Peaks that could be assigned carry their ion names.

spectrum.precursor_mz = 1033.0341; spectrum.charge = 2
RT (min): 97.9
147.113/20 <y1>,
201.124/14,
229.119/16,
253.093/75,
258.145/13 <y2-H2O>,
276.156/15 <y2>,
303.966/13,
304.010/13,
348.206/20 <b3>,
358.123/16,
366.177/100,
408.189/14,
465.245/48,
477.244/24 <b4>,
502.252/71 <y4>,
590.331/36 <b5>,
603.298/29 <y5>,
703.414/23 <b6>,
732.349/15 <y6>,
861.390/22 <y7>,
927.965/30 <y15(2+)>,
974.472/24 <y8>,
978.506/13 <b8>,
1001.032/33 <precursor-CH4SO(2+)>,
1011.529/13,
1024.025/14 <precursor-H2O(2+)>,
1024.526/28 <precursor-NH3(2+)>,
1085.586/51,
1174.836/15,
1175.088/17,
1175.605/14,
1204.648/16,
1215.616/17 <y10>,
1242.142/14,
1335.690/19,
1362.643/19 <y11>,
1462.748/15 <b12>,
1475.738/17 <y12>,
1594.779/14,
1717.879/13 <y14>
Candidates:
1) PLHELIM[+15.9949]QLLEETPEEK (prob. 0.99)
Monoisotopic mass: 2064.0449 Da; Precursor error: +4.2 ppm; Bond coverage: 14 of 16; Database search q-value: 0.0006; Species: Bos taurus; Order not shown by the fragments: P1-L2, P14-E15

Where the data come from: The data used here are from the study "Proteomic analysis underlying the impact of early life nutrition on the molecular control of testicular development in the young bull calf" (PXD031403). The specimen is from Bos taurus. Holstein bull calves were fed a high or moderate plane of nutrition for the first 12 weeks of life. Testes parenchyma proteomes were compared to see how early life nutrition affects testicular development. Sample details: material: testes parenchyma. The sample was digested using trypsin. Acquisition: HCD on Q Exactive.